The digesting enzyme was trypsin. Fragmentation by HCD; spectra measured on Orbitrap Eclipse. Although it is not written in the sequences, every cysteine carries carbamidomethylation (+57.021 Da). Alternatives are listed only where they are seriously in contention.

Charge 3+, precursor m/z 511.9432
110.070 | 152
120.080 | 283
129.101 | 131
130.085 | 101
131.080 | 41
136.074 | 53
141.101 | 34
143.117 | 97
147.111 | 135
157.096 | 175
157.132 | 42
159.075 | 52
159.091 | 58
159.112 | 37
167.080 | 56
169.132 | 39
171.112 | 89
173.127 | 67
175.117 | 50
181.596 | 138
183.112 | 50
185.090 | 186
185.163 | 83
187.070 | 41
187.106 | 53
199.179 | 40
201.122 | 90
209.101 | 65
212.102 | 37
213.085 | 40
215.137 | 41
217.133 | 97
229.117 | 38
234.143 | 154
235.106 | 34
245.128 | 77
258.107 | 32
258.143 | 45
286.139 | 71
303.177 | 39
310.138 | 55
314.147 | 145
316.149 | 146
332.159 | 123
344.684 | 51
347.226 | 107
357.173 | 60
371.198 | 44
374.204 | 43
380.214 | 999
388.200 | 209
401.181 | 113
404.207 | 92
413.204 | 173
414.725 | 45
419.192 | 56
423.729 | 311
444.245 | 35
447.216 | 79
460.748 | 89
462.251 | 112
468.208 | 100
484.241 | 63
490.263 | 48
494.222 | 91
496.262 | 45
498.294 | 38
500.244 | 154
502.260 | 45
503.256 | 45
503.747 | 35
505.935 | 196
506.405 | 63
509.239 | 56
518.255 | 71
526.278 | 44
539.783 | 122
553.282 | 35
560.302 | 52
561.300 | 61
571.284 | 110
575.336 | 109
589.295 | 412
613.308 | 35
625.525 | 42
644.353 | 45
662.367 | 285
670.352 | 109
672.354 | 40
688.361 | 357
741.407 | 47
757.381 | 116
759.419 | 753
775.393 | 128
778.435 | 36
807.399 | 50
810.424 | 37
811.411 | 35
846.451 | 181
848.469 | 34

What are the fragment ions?
* 147.111 = y1 +K
* 234.143 = y2 +S
* 347.226 = y3 +L
* 462.251 = y4 +D
* 575.336 = y5 +L
* 662.367 = y6 +S
* 759.419 = y7 +P
* 380.214 = y7²⁺
* 846.451 = y8 +S
* 423.729 = y8²⁺
* 185.090 = b2 +SP
* 332.159 = b3 +F
* 419.192 = b4 +S
* 518.255 = b5 +V
* 589.295 = b6 +A
* 688.361 = b7 +V
* 775.393 = b8 +S
* 129.101 = y1-H2O
* 130.085 = y1-NH3
* 444.245 = y4-H2O
* 644.353 = y6-H2O
* 741.407 = y7-H2O
* 414.725 = y8-H2O²⁺
* 167.080 = b2-H2O
* 314.147 = b3-H2O
* 401.181 = b4-H2O
* 500.244 = b5-H2O
* 571.284 = b6-H2O
* 670.352 = b7-H2O
* 757.381 = b8-H2O
* 157.096 = a2
* 490.263 = a5
* 561.300 = a6
* 505.935 = precursor-H2O³⁺
* 143.117 = internal-VA-CO
* 159.112 = internal-SV-CO
* 171.112 = internal-VA
* 173.127 = internal-SL-CO
* 183.112 = internal-SL-H2O
* 187.106 = internal-SV
* 201.122 = internal-SL
* 217.133 = internal-PF-CO
* 229.117 = internal-LD
* 235.106 = internal-FS
* 245.128 = internal-PF
* 258.143 = internal-SVA
* 316.149 = internal-SLD
* 502.260 = internal-PFSVA
* 120.080 = immonium F

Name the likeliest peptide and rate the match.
{"SPFSVAVSPSLDLSK": "95%"}

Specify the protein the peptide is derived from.
Filamin-A (FLNA, P21333), residues 959 to 973.

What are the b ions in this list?
b2, b3, b4, b5, b6, b7 and b8.